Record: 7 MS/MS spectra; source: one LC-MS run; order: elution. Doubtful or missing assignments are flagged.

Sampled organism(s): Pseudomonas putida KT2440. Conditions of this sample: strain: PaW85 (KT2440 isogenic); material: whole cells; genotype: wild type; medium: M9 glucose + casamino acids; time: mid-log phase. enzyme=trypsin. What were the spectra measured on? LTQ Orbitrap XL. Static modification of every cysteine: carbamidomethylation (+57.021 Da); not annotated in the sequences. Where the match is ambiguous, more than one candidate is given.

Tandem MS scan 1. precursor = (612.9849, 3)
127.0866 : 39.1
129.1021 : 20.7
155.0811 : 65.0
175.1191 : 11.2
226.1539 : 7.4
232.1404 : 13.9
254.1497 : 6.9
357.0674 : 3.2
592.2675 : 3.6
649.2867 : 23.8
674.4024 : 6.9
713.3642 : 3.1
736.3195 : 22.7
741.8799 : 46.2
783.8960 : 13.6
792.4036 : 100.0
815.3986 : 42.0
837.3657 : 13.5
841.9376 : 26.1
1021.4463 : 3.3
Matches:
1. GPVTGNNISHAN(+0.98)NKTRR (0.40)
2. GPVTGN(+0.98)NISHANNKTRR (0.15)
3. GPVTGNN(+0.98)ISHANNKTRR (0.15)
4. GPVTGNNISHANN(+0.98)KTRR (0.10)
Identified fragments for the leading candidate: a2 = 127.0866; b2 = 155.0811; y1 = 175.1191; a3 = 226.1539; b3 = 254.1497; y5 = 674.4024; y12(2+) = 713.3642; y13(2+) = 741.8799; y14-NH3(2+) = 783.8960; y14(2+) = 792.4036; y15(2+) = 841.9376

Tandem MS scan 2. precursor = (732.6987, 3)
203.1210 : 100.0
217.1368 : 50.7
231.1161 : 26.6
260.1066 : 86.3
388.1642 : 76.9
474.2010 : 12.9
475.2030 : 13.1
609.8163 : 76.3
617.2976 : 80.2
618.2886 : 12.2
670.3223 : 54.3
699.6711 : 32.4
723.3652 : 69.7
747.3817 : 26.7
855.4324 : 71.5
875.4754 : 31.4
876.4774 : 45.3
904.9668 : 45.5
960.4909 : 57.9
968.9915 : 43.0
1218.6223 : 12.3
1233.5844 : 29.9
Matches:
1. VCQVTGKGPVTGN(+0.98)NISHANNK (0.30)
2. VCQVTGKGPVTGNN(+0.98)ISHANNK (0.20)
Identified fragments for the leading candidate: b2 = 260.1066; b3 = 388.1642; y6 = 670.3223; y20(3+) = 699.6711; y17(2+) = 855.4324; y18(2+) = 904.9668; y19-NH3(2+) = 960.4909; y19(2+) = 968.9915

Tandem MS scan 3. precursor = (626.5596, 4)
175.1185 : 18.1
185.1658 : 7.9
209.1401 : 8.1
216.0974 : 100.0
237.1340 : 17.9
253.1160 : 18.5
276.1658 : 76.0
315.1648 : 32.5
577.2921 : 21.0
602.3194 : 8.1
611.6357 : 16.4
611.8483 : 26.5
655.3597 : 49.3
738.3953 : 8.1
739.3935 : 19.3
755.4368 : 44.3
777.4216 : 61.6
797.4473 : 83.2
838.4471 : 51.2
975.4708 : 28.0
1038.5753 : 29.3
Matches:
1. SQVFSTADDNQSAVTIHVLQGER isolated at M+1 (0.80)
2. SQVFSTADDN(+0.98)QSAVTIHVLQGER (0.05)
Identified fragments for the leading candidate: y1 = 175.1185; b2 = 216.0974; b3 = 315.1648; y5 = 602.3194; y11(2+) = 611.8483; y12(2+) = 655.3597; y7 = 838.4471

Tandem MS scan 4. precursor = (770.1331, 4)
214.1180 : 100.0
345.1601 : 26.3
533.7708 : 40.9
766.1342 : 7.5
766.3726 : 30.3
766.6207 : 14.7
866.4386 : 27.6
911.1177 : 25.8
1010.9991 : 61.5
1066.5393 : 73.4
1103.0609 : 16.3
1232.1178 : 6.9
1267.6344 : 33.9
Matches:
1. NVMPTAEQALPGRDTPMSLPEFHYVFK isolated at M+2 (0.60)
Identified fragments: b2 = 214.1180; b3 = 345.1601; y8(2+) = 533.7708; y24(3+) = 911.1177; y17(2+) = 1010.9991; y8 = 1066.5393; y19(2+) = 1103.0609

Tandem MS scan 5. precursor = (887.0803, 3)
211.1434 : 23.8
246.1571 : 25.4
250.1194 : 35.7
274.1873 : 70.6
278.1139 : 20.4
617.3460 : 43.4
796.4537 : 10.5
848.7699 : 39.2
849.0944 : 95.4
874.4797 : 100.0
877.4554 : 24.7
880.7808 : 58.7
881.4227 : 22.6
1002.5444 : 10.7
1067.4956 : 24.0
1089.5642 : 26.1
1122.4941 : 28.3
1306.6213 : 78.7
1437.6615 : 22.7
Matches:
1. NYGATQSTVAEVMGCSQGTVANWVK isolated at M+1 (0.90)
Identified fragments: a2 = 250.1194; b2 = 278.1139; y5 = 617.3460; y8 = 874.4797; y9 = 1002.5444; y20-H2O(2+) = 1067.4956; y10 = 1089.5642; b11 = 1122.4941; y12 = 1306.6213; y13 = 1437.6615

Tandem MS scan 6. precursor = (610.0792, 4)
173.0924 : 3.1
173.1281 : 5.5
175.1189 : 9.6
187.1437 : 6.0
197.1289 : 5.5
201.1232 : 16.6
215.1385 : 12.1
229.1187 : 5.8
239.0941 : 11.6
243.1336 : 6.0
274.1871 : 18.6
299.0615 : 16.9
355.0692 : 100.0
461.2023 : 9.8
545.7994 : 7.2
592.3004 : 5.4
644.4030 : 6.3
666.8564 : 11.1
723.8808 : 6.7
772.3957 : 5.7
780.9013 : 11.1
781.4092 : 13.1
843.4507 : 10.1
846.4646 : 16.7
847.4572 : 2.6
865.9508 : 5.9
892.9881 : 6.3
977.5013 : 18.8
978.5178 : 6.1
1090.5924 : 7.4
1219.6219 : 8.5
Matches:
1. LDYSILGLNNLELMSDKLEVR isolated at M+2 (0.99)
Identified fragments: y1 = 175.1189; a2 = 201.1232; LE-CO internal = 215.1385; b2 = 229.1187; LE internal = 243.1336; y2 = 274.1871; b4-H2O = 461.2023; y9(2+) = 545.7994; b5 = 592.3004; y5 = 644.4030; y11(2+) = 666.8564; y12(2+) = 723.8808; y13-NH3(2+) = 772.3957; y13(2+) = 780.9013; y13(2+) 13C = 781.4092; y7 = 846.4646; y15(2+) = 865.9508; y8 = 977.5013; y9 = 1090.5924; y10 = 1219.6219

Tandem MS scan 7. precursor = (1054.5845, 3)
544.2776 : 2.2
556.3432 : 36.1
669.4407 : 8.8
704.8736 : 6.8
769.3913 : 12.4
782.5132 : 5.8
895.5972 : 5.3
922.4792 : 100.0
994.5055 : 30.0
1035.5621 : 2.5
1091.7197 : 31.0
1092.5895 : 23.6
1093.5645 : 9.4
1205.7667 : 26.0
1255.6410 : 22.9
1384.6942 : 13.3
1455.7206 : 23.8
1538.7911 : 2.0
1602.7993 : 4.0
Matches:
1. MAAERPQPIPVFAEMSSINPVIILPGALAK isolated at M+1 (0.90)
Identified fragments: PVFAE internal = 544.2776; y6 = 556.3432; y7 = 669.4407; b13(2+) = 704.8736; b14(2+) = 769.3913; y8 = 782.5132; y9 = 895.5972; b9 = 994.5055; y11 = 1091.7197; y12 = 1205.7667